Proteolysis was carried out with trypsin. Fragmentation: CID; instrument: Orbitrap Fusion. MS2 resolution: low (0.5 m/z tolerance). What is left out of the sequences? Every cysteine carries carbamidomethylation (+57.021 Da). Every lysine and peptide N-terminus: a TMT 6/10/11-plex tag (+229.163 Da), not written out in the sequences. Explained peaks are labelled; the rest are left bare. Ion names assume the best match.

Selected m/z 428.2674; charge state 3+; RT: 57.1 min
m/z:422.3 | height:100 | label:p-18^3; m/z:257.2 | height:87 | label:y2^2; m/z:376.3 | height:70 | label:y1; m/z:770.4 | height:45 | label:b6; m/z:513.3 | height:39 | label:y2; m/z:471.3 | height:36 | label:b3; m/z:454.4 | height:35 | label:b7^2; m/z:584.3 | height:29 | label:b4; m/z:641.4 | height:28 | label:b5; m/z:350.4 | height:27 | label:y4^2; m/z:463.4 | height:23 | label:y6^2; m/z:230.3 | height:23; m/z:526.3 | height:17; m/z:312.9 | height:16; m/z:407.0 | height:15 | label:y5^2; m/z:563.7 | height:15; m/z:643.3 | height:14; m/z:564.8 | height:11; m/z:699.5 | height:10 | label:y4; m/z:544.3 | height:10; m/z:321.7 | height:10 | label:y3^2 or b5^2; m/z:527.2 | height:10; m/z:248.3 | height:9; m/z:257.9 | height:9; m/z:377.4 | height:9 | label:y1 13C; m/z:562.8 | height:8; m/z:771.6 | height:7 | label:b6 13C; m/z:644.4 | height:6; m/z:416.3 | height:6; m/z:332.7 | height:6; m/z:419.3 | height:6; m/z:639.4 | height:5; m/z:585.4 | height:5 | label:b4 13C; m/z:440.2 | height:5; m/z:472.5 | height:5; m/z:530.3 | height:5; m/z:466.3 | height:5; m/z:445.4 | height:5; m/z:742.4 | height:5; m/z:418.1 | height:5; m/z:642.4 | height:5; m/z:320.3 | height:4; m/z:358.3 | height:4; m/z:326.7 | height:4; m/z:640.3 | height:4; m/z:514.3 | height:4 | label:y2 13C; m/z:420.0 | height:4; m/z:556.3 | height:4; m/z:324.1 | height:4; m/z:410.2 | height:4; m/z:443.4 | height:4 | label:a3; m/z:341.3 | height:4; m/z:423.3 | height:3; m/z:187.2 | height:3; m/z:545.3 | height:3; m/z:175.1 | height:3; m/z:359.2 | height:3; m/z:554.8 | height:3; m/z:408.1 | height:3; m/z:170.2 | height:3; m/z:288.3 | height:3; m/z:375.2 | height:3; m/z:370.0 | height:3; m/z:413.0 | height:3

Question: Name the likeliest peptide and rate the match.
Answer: AGIIGEHK
Posterior probability: 99%

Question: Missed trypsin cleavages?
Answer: No.

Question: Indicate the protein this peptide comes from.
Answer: Elongation factor 2 (PAPYR_8680, A0ABQ8UCI6), residues 112 to 119.

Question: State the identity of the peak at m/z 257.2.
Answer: m/z 257.2 is y2^2: the last 2 residues (HK), charge 2+.